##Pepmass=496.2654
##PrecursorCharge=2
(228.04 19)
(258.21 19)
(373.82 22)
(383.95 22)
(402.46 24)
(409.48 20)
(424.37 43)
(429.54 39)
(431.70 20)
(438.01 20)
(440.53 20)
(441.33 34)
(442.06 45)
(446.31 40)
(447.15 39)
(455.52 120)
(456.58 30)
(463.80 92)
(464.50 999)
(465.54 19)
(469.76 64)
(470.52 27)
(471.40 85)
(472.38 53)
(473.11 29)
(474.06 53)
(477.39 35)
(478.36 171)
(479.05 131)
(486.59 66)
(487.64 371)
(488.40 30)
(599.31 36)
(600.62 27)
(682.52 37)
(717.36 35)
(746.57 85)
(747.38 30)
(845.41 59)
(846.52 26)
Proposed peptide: (cam)-STM(ox)KPVQK
How sure: favoured
Neutral mass: 990.516 Da
Annotated peaks: 487.64: prec-H2O 2+, 471.40: y4, 746.57: y6, 845.41: b7, 424.37: y7 2+, 599.31: y5, 717.36: b6, 747.38: y6 isotope, 846.52: b7 isotope, 373.82: y6 2+

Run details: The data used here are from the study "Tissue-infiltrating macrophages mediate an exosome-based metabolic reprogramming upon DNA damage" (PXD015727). The sample is from Mus musculus. Sample conditions: run type: fraction series; material: bone marrow-derived macrophage conditioned medium; medium: serum-free medium; time: 24 hours culture; extract: SDS-PAGE gel slices, in-gel trypsin digest. Cleavage enzyme: trypsin. Spectra were acquired on LTQ Orbitrap. Fragment tolerance: 0.5 m/z.